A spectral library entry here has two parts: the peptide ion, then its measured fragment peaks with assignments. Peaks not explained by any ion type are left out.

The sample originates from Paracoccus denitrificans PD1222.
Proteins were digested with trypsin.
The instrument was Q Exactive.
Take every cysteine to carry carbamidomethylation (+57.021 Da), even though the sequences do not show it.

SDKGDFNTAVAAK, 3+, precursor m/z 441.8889
120.081  722 imm. F
129.103  999 y1-H2O
130.086  294 y1-NH3
147.113  524 y1
200.139  184 y2-H2O
201.124  424 y2-NH3
218.151  384 y2
242.149  324 internal-AVA
272.161  110 y3-NH3
289.187  495 y3
329.182  539 y7-NH3++
388.256  561 y4
459.294  309 y5
485.199  92 b5-H2O
503.207  281 b5
650.273  88 b6
Conf.: very strong

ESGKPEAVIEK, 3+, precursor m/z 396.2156
84.045  317 imm. E-H2O
84.082  382 imm. K-NH3
86.097  832 imm. L/I
102.056  401 a1
129.103  999 y1-H2O
130.087  246 y1-NH3
143.118  44 internal-AV-CO
147.113  440 y1
171.113  60 internal-AV
173.092  348 internal-EA-CO
185.166  51 internal-VI-CO
186.124  268 internal-GK
195.123  36 y3++
199.072  84 b2-H2O
199.108  109 internal-PE-CO
201.088  165 internal-EA
213.160  46 internal-VI
215.139  160 internal-IE-CO
227.103  103 internal-PE
243.134  93 internal-IE
244.658  43 y4++
258.145  236 y2-H2O
276.156  216 y2
298.140  87 internal-PEA
384.184  95 b4-H2O
389.240  340 y3
393.223  91 y7++
481.241  50 b5-H2O
488.309  115 y4
559.344  92 y5
610.285  143 b6-H2O
681.319  148 b7-H2O
688.387  21 y6
785.445  135 y7
Conf.: very strong

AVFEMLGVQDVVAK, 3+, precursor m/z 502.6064
104.054  187 imm. M
120.081  825 imm. F
129.103  627 y1-H2O
130.086  136 y1-NH3
143.118  999 a2
147.113  345 y1
157.097  66 internal-GV
171.113  393 b2
200.137  46 y4-NH3++
201.125  44 y2-NH3
215.104  82 internal-DV
217.137  184 internal-ML-CO
218.151  325 y2
228.134  133 internal-VQ
244.093  81 internal-QD
245.130  69 internal-ML
249.124  344 internal-FE-CO
277.118  677 internal-FE
314.171  69 internal-DVV
317.220  270 y3
318.182  65 b3
321.184  63 y6-H2O++
343.162  218 internal-VQD
400.183  59 internal-GVQD
408.159  231 internal-FEM
416.289  159 y4
447.226  167 b4
531.315  241 y5
642.348  247 y6-NH3
659.379  401 y6
815.458  279 y8
928.544  58 y9
Conf.: very strong

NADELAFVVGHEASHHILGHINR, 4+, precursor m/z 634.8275
175.119  348 y1
185.128  189 internal-LA
186.088  999 b2
187.072  74 internal-AD
191.118  76 internal-AF-CO
217.081  160 internal-DE-CO
219.112  193 internal-AF
245.077  651 internal-DE
284.086  141 b3-NH3
301.113  168 b3
316.114  149 internal-ADE
318.182  132 internal-AFV
358.163  426 internal-DEL
402.246  81 y3
413.129  70 b4-NH3
429.198  348 internal-ADEL
480.281  237 y8++
539.299  74 y4
596.328  508 y5
641.674  162 y17+++
642.009  251 y17+++ 13C
665.356  271 y18+++
692.361  224 y12++
703.046  207 y19+++
709.412  932 y6
760.902  276 y13++
784.403  151 y21+++
789.407  846 y14++
822.496  531 y7
829.936  91 y15-H2O++
838.942  798 y15++
888.477  431 y16++
959.559  289 y8
962.007  396 y17++
962.513  523 y17++ 13C
997.529  336 y18++
1183.638  75 y10
1254.678  76 y11
Conf.: very strong

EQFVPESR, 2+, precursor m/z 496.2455
70.066  37 imm. P
72.082  158 imm. V
84.045  106 imm. E-H2O
102.056  152 a1
120.081  503 imm. F
175.119  79 y1
219.149  161 internal-FV-CO
227.103  37 internal-PE
230.113  18 a2
240.098  420 b2-H2O
241.080  53 b2-NH3
244.627  82 y4++
247.144  11 internal-FV
258.108  204 b2
262.151  318 y2
387.166  305 b3-H2O
391.194  19 y3
405.177  59 b3
470.237  18 y4-H2O
471.221  59 y4-NH3
488.247  999 y4
587.316  131 y5
734.383  319 y6
845.418  12 y7-NH3
Conf.: very strong